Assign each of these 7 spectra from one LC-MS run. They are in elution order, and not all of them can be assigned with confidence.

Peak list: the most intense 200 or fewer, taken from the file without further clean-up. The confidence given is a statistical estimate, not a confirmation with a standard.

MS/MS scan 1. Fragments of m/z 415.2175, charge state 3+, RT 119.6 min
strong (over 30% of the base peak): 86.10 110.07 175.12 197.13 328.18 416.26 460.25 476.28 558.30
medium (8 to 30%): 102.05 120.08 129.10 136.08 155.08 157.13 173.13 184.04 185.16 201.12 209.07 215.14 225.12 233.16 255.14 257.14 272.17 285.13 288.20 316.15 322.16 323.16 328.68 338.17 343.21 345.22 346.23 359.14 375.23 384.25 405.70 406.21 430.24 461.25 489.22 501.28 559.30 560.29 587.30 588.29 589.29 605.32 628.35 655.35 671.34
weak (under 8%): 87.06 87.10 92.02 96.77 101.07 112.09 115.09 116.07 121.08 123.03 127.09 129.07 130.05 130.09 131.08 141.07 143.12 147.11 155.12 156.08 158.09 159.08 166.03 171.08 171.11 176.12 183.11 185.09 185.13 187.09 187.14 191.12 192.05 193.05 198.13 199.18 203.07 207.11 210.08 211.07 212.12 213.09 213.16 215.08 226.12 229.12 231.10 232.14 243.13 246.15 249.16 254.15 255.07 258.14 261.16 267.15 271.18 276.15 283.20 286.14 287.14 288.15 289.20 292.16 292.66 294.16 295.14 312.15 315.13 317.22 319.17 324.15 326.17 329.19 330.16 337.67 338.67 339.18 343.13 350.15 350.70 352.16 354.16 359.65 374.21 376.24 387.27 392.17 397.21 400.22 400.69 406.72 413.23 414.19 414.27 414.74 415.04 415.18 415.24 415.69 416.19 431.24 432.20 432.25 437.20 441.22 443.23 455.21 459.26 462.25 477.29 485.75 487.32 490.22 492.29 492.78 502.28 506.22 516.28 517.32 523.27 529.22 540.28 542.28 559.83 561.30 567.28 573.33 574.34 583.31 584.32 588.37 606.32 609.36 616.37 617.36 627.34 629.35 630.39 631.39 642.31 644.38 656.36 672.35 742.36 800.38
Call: HFFGVPGASAPR with an M+1 precursor
Conf.: secure, 99%
Ion assignments:
110.07,imm(H)
112.09,imm(R-NH3)
120.08,imm(F)
121.08,imm(F) isotope
158.09,y1-NH3
175.12,y1
176.12,y1 isotope
207.11,y4-NH3++
226.12,PGA internal
254.15,GVP internal
255.14,y2-NH3
257.14,a2
272.17,y2
285.13,b2
286.14,b2 isotope
319.17,y7-H2O++
328.18,y7++
328.68,y7++ isotope
343.21,y3
352.16,FFG internal
430.24,y4
431.24,y4 isotope
432.20,b3
432.25,y4 2nd isotope
489.22,b4
490.22,b4 isotope
501.28,y5
502.28,y5 isotope
540.28,y6-H2O
558.30,y6
559.30,y6 isotope
560.29,a5
561.30,a5 isotope
588.29,b5
589.29,b5 isotope
655.35,y7
656.36,y7 isotope
742.36,b7

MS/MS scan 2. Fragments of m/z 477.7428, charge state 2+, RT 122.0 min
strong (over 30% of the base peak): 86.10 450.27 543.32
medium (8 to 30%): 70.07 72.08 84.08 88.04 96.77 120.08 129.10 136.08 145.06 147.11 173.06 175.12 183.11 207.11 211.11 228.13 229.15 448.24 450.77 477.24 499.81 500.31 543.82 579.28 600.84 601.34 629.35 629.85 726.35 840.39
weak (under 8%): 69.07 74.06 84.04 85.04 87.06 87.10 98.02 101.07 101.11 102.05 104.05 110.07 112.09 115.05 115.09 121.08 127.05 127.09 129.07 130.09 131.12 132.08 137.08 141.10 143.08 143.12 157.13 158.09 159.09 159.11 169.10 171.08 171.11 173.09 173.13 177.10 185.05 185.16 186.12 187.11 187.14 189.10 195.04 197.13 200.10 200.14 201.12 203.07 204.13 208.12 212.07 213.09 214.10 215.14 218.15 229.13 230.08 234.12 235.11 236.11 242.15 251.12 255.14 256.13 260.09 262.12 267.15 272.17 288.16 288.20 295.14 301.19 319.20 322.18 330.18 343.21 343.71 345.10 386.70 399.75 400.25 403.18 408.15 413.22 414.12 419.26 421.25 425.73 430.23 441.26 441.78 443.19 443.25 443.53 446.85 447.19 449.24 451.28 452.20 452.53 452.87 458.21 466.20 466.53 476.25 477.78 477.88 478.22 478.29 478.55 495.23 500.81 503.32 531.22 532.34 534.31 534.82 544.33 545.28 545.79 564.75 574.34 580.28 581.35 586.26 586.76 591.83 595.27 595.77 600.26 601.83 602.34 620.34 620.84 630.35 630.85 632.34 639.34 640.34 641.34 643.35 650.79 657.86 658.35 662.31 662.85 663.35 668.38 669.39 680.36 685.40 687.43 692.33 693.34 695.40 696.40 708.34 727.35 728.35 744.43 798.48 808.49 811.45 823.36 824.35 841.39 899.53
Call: LNFMETAK with an M+1 precursor
Conf.: secure, 99%
Ion assignments:
74.06,imm(T)
84.04,imm(E-H2O)
84.08,imm(K-NH3)
86.10,imm(L/I)
87.06,imm(N)
87.10,imm(L/I) isotope
101.11,imm(K)
102.05,imm(E)
104.05,imm(M)
120.08,imm(F)
121.08,imm(F) isotope
129.10,y1-H2O
130.09,y1-NH3
147.11,y1
200.14,a2
201.12,y2-NH3
211.11,b2-NH3
218.15,y2
228.13,b2
301.19,y3-H2O
319.20,y3
430.23,y4-H2O
448.24,y4
449.24,y4 isotope
477.24,parent++
579.28,y5
580.28,y5 isotope
708.34,y6-H2O
726.35,y6
727.35,y6 isotope
728.35,y6 2nd isotope
823.36,y7-NH3
840.39,y7
841.39,y7 isotope

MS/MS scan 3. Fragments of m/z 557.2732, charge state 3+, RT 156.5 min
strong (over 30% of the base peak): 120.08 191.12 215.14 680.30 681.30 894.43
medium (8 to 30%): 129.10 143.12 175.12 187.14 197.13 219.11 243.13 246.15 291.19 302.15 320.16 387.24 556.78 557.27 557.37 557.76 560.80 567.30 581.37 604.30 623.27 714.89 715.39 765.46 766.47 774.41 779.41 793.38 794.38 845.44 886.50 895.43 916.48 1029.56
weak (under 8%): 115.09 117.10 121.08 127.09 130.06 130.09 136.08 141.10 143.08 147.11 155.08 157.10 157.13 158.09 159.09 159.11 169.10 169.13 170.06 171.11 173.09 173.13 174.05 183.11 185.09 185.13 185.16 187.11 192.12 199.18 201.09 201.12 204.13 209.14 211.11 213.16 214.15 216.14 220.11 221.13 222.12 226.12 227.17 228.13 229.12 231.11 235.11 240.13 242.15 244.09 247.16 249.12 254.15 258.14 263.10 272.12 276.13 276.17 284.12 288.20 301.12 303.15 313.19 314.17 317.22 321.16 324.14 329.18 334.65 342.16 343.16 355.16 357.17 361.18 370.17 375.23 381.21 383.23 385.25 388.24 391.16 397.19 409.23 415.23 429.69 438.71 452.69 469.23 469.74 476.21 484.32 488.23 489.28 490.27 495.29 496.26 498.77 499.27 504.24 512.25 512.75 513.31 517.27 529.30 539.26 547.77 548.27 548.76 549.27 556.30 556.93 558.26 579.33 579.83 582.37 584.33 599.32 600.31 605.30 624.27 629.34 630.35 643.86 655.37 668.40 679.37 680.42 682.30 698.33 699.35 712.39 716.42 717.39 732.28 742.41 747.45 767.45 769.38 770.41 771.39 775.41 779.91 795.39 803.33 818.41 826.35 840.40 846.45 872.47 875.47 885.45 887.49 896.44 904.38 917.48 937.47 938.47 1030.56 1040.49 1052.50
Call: FDQLIDPAAMASPHR with an M+1 precursor
Conf.: probable, 90%
Ion assignments:
120.08,imm(F)
121.08,imm(F) isotope
158.09,y1-NH3
175.12,y1
235.11,a2
263.10,b2
391.16,b3
409.23,y3
469.23,y9++
469.74,y9++ isotope
496.26,y4
504.24,b4
567.30,y5
599.32,b5-H2O
600.31,b5-NH3
698.33,y6
769.38,y7
937.47,y9
938.47,y9 isotope
1052.50,y10

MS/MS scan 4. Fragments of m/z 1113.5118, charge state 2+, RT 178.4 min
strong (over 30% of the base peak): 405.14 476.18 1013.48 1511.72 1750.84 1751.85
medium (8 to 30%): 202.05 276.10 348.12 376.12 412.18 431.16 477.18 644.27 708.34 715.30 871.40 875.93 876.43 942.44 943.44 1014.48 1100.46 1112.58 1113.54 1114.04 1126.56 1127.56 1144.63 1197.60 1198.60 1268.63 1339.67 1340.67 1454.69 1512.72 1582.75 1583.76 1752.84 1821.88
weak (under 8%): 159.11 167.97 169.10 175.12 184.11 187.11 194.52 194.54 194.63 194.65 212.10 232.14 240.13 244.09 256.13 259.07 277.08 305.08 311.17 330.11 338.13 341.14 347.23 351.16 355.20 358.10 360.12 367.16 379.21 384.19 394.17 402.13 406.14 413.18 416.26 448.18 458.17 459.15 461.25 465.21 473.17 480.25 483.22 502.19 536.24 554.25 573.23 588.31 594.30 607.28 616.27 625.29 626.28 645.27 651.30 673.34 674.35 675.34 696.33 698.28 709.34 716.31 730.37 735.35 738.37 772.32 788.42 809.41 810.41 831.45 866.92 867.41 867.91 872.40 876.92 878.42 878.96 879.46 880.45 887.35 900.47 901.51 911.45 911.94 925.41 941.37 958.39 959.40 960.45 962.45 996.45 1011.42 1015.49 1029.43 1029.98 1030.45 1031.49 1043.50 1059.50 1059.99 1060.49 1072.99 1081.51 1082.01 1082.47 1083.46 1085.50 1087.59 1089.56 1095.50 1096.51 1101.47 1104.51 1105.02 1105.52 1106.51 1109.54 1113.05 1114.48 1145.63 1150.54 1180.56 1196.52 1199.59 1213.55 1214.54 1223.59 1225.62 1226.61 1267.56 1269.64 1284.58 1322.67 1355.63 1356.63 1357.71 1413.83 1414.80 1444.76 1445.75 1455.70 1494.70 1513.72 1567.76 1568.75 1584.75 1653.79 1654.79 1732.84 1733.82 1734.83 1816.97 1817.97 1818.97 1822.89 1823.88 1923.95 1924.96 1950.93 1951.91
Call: [Carbamidomethyl]-AM[Oxidation]EAPAAGDAAALAAYNNTFGR
Conf.: probable, 85%
Ion assignments:
169.10,AP internal
175.12,y1
212.10,b2-CH4SO
232.14,y2
240.13,APA internal
244.09,AGD internal
276.10,b2
311.17,APAA internal
330.11,M[Oxidation]EA-H2O internal
341.14,b3-CH4SO
348.12,M[Oxidation]EA internal
379.21,y3
405.14,b3
406.14,b3 isotope
412.18,b4-CH4SO
413.18,b4-CH4SO isotope
448.18,a4
458.17,b4-H2O
476.18,b4
477.18,b4 isotope
480.25,y4
483.22,PAAGDA internal
573.23,b5
594.30,y5
616.27,a6
644.27,b6
645.27,b6 isotope
651.30,b7-CH4SO
708.34,y6
709.34,y6 isotope
715.30,b7
716.31,b7 isotope
772.32,b8
866.92,y18-H2O++
867.41,y18-NH3++
867.91,y18-NH3++ isotope
871.40,y7
872.40,y7 isotope
875.93,y18++
876.43,y18++ isotope
876.92,y18++ 2nd isotope
887.35,b9
911.45,y19++
925.41,y8-NH3
942.44,y8
943.44,y8 isotope
958.39,b10
996.45,y9-NH3
1011.42,b11-H2O
1013.48,y9
1014.48,y9 isotope
1029.43,b11
1081.51,parent-CH4SO++
1082.01,parent-CH4SO++ isotope
1100.46,b12
1101.47,b12 isotope
1104.51,parent-H2O++
1105.02,parent-H2O++ isotope
1105.52,parent-H2O++ 2nd isotope
1109.54,y10-NH3
1126.56,y10
1127.56,y10 isotope
1180.56,y11-NH3
1197.60,y11
1198.60,y11 isotope
1213.55,b13
1214.54,b13 isotope
1268.63,y12
1269.64,y12 isotope
1284.58,b14
1339.67,y13
1340.67,y13 isotope
1355.63,b15
1356.63,b15 isotope
1454.69,y14
1455.70,y14 isotope
1494.70,y15-NH3
1511.72,y15
1512.72,y15 isotope
1513.72,y15 2nd isotope
1582.75,y16
1583.76,y16 isotope
1584.75,y16 2nd isotope
1653.79,y17
1654.79,y17 isotope
1732.84,y18-H2O
1733.82,y18-NH3
1734.83,y18-NH3 isotope
1750.84,y18
1751.85,y18 isotope
1752.84,y18 2nd isotope
1821.88,y19
1822.89,y19 isotope
1823.88,y19 2nd isotope
1950.93,y20

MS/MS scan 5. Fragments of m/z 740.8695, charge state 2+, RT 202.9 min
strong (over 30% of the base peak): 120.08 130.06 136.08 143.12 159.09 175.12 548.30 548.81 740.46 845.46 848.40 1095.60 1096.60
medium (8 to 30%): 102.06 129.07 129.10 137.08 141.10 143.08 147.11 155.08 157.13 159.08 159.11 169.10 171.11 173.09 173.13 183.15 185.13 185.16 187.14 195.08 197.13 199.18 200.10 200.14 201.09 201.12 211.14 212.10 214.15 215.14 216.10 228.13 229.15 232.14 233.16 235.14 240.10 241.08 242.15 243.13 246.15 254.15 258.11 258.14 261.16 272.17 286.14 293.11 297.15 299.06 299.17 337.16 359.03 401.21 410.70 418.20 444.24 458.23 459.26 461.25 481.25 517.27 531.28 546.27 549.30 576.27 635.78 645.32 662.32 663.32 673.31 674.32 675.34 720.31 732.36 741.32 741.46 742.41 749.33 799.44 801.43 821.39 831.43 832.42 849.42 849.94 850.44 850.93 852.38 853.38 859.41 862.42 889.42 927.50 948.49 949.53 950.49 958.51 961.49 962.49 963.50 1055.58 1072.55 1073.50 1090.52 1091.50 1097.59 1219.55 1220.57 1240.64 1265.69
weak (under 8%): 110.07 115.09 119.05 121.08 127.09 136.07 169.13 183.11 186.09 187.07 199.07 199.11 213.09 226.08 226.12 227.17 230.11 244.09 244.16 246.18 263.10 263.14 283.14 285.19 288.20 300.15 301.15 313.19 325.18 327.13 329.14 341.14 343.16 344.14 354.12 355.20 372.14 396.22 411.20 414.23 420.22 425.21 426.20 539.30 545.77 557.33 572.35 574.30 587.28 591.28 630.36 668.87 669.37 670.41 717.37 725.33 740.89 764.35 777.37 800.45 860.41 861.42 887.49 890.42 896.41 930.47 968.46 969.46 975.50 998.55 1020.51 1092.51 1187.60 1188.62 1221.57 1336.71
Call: FLFDVN[Deamidated]QVVGEGR
Conf.: favoured, 65%
Other possibilities: FLFDVNQ[Deamidated]VVGEGR [outside chance, 10%]
Positional isomers that this scan does not fully resolve.
Ion assignments (first sequence):
102.06,imm(E)
120.08,imm(F)
121.08,imm(F) isotope
175.12,y1
232.14,y2
233.16,a2
261.16,b2
300.15,y6-NH3++
418.20,y4
517.27,y5
720.31,b6-NH3
732.36,parent-NH3++
859.41,y8
860.41,y8 isotope
861.42,y8 2nd isotope
958.51,y9
1073.50,y10
1220.57,y11
1221.57,y11 isotope

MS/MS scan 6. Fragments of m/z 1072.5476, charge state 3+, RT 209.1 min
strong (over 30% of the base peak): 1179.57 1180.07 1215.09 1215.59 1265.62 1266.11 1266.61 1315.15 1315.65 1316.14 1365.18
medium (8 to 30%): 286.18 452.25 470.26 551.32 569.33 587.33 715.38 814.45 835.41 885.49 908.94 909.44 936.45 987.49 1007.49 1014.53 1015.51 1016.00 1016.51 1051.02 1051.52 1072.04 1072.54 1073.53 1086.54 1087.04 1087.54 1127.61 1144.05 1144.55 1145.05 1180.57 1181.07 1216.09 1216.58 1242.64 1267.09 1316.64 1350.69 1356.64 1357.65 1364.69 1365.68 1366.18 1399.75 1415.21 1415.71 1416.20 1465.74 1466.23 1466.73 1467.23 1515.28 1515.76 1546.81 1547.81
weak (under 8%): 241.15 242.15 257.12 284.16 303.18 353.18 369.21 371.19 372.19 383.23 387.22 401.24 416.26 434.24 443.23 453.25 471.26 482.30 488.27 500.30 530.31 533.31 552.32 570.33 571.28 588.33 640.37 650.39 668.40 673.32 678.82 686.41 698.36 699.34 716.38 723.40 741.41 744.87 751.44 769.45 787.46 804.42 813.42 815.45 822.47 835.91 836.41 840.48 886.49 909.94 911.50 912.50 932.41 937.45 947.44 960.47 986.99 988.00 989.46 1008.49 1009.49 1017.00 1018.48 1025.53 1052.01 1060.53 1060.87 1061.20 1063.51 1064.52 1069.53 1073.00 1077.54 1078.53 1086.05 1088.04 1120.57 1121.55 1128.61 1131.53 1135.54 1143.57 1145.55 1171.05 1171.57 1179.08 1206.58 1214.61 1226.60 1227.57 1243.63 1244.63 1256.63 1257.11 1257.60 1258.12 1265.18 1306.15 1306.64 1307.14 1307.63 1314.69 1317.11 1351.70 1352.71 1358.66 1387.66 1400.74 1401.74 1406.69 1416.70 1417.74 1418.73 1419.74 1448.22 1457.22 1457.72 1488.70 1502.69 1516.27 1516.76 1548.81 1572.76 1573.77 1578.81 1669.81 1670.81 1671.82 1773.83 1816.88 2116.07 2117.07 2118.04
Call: SVVTTVVTAADAAGRFPSQN[Deamidated]DLEAVQGNIQR
Conf.: probable, 85%
Other possibilities: SVVTTVVTAADAAGRFPSQ[Deamidated]NDLEAVQGNIQR [outside chance, 15%]
Positional isomers that this scan does not fully resolve.
Ion assignments (first sequence):
242.15,IQ internal
286.18,b3
303.18,y2
369.21,b4-H2O
387.22,b4
401.24,VVTT internal
416.26,y3
470.26,b5-H2O
471.26,b5-H2O isotope
488.27,b5
530.31,y4
569.33,b6-H2O
570.33,b6-H2O isotope
668.40,b7-H2O
686.41,b7
698.36,y6-NH3
715.38,y6
716.38,y6 isotope
769.45,b8-H2O
787.46,b8
814.45,y7
815.45,y7 isotope
835.41,y15++
835.91,y15++ isotope
836.41,y15++ 2nd isotope
840.48,b9-H2O
885.49,y8
886.49,y8 isotope
908.94,y16++
909.44,y16++ isotope
909.94,y16++ 2nd isotope
986.99,y17++
987.49,y17++ isotope
988.00,y17++ 2nd isotope
1014.53,y9
1015.51,y18++
1016.00,y18++ isotope
1016.51,y18++ 2nd isotope
1017.00,y18++ 3rd isotope
1051.02,y19++
1051.52,y19++ isotope
1052.01,y19++ 2nd isotope
1072.54,parent+++
1077.54,y20-H2O++
1086.54,y20++
1087.04,y20++ isotope
1087.54,y20++ 2nd isotope
1088.04,y20++ 3rd isotope
1127.61,y10
1128.61,y10 isotope
1135.54,y21-NH3++
1144.05,y21++
1144.55,y21++ isotope
1145.05,y21++ 2nd isotope
1145.55,y21++ 3rd isotope
1171.05,y22-NH3++
1179.57,y22++
1180.07,y22++ isotope
1180.57,y22++ 2nd isotope
1181.07,y22++ 3rd isotope
1206.58,y23-NH3++
1215.09,y23++
1215.59,y23++ isotope
1216.09,y23++ 2nd isotope
1242.64,y11
1257.11,y24-NH3++
1257.60,y24-NH3++ isotope
1258.12,y24-NH3++ 2nd isotope
1265.62,y24++
1266.11,y24++ isotope
1266.61,y24++ 2nd isotope
1306.15,b26-H2O++
1306.64,b26-NH3++
1307.14,b26-NH3++ isotope
1307.63,b26-NH3++ 2nd isotope
1315.15,b26++
1315.65,b26++ isotope
1316.14,b26++ 2nd isotope
1316.64,b26++ 3rd isotope
1364.69,y26++
1365.18,y26++ isotope
1365.68,y26++ 2nd isotope
1366.18,y26++ 3rd isotope
1399.75,b15
1400.74,b15 isotope
1401.74,b15 2nd isotope
1406.69,y27-NH3++
1415.21,y27++
1415.71,y27++ isotope
1416.20,y27++ 2nd isotope
1416.70,y27++ 3rd isotope
1448.22,b29-H2O++
1457.22,b29++
1457.72,b29++ isotope
1465.74,y28++
1466.23,y28++ isotope
1466.73,y28++ 2nd isotope
1467.23,y28++ 3rd isotope
1515.28,y29++
1546.81,b16
1547.81,b16 isotope
1548.81,b16 2nd isotope
1572.76,y14
1573.77,y14 isotope
1669.81,y15
1670.81,y15 isotope
1671.82,y15 2nd isotope
1816.88,y16

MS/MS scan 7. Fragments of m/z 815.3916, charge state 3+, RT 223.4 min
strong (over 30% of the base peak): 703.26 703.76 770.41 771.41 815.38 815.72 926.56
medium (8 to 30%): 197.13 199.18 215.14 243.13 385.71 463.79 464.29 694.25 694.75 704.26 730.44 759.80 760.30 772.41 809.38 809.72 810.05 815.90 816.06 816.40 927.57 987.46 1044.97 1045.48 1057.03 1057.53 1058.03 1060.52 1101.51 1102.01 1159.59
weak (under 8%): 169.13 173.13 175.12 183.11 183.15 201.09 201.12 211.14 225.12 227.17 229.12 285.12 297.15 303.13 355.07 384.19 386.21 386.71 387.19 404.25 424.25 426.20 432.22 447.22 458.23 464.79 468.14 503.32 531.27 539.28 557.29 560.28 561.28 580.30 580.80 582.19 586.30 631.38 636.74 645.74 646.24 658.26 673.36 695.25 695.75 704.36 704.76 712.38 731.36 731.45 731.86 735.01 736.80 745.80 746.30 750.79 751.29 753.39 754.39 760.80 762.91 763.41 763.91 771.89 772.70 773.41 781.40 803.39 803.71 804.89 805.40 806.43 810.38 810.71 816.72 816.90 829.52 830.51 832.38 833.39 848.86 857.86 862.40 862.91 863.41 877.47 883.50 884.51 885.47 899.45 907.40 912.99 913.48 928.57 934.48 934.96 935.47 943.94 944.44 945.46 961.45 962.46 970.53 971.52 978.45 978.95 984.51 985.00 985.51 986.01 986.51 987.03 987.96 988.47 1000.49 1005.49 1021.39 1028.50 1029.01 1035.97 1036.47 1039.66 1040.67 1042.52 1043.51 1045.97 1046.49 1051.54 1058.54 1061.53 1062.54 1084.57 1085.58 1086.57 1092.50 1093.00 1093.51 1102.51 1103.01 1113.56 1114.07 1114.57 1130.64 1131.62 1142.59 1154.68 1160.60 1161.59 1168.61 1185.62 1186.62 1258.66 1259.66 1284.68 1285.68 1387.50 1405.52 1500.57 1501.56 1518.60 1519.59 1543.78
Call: ELLDSYDFPGDDIPVVQVSGLK with a potassium ion in place of a proton (+37.956 Da); the site is not settled
Conf.: probable, 90%
Ion assignments:
215.14,a2
225.12,b2-H2O
243.13,b2
404.25,y4
424.25,PVVQ internal
463.79,y9++
464.29,y9++ isotope
464.79,y9++ 2nd isotope
503.32,y5
631.38,y6
712.38,y14++
730.44,y7
731.45,y7 isotope
809.38,parent-H2O+++
809.72,parent-H2O+++ isotope
810.05,parent-H2O+++ 2nd isotope
810.38,parent-H2O+++ 3rd isotope
829.52,y8
862.40,y16++
862.91,y16++ isotope
863.41,y16++ 2nd isotope
926.56,y9
927.57,y9 isotope
928.57,y9 2nd isotope
943.94,y17++
944.44,y17++ isotope
978.45,y18-H2O++
978.95,y18-H2O++ isotope
987.46,y18++
987.96,y18++ isotope
1021.39,b8
1035.97,y19-H2O++
1036.47,y19-H2O++ isotope
1039.66,y10
1040.67,y10 isotope
1044.97,y19++
1045.48,y19++ isotope
1092.50,y20-H2O++
1093.00,y20-NH3++
1093.51,y20-NH3++ isotope
1101.51,y20++
1102.01,y20++ isotope
1102.51,y20++ 2nd isotope
1103.01,y20++ 3rd isotope
1154.68,y11
1387.50,b12-H2O
1405.52,b12
1500.57,b13-H2O
1501.56,b13-H2O isotope
1518.60,b13

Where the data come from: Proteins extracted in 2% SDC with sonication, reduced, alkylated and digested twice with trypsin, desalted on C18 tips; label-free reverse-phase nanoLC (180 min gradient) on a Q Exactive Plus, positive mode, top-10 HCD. Recorded for this sample: organism: Synechococcus; treatment: cyanophage infection. Proteins were cut into peptides with trypsin. The fragmentation method was HCD.